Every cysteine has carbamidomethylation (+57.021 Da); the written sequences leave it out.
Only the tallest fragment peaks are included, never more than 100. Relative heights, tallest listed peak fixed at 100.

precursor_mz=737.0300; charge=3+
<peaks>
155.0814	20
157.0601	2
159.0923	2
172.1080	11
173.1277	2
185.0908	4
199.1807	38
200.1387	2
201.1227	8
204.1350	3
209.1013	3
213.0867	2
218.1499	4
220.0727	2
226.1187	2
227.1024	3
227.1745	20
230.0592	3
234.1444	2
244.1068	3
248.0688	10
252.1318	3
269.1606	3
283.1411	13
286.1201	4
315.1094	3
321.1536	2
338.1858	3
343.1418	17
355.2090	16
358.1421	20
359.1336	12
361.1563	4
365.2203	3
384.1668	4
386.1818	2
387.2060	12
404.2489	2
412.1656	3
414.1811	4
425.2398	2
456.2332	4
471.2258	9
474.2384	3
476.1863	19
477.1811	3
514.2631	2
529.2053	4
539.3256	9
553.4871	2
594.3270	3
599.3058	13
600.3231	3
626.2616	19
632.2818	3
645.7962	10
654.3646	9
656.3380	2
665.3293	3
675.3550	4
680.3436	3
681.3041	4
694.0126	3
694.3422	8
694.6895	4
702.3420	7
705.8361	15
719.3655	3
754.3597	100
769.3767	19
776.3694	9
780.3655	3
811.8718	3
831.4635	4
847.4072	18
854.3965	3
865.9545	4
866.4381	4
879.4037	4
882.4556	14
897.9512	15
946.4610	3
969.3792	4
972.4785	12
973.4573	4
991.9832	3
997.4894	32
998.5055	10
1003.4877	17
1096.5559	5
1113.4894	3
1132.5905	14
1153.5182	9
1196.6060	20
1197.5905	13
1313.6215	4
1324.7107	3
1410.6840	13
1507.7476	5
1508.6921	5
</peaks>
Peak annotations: 155.0814 (internal-PG) | 185.0908 (internal-DP-28) | 199.1807 (a(2)) | 200.1387 (y(2)-18) | 201.1227 (y(2)-17) | 209.1013 (internal-HA) | 213.0867 (internal-DP) | 218.1499 (y(2)) | 220.0727 (internal-CS-28) | 227.1745 (b(2)) | 230.0592 (internal-CS-18) | 248.0688 (internal-CS) | 252.1318 (internal-PPG) | 315.1094 (internal-PGC) | 338.1858 (y(3)-17) | 355.2090 (y(3)) | 387.2060 (b(3)) | 412.1656 (internal-PPGC) | 414.1811 (internal-PGCV) | 456.2332 (b(4)-18) | 474.2384 (b(4)) | 529.2053 (internal-PGCVD) | 539.3256 (y(5)) | 626.2616 (internal-PPGCVD) | 654.3646 (y(6)) | 702.3420 (b(6)) | 705.8361 (y(13)(2+)) | 754.3597 (y(14)(2+)) | 769.3767 (y(7)) | 811.8718 (y(15)(2+)) | 882.4556 (y(8)) | 997.4894 (y(9)) | 1096.5559 (y(10)) | 1113.4894 (b(10)) | 1313.6215 (y(12)) | 1410.6840 (y(13)) | 1507.7476 (y(14))
First choice: LICSIDPPGCVDIDDALHAK (90%)
Explained intensity: 51%
Cleavages seen: 15 of 19
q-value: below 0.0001
Observed mass: 2208.068 Da
Residues the ladder does not order: G9-C10, A16-L17, A19-K20

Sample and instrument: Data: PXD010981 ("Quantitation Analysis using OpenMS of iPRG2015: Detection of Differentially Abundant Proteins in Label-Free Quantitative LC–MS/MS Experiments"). Sample source (organism): Saccharomyces cerevisiae. Enzyme: trypsin. How were the spectra acquired? On Q Exactive, using HCD.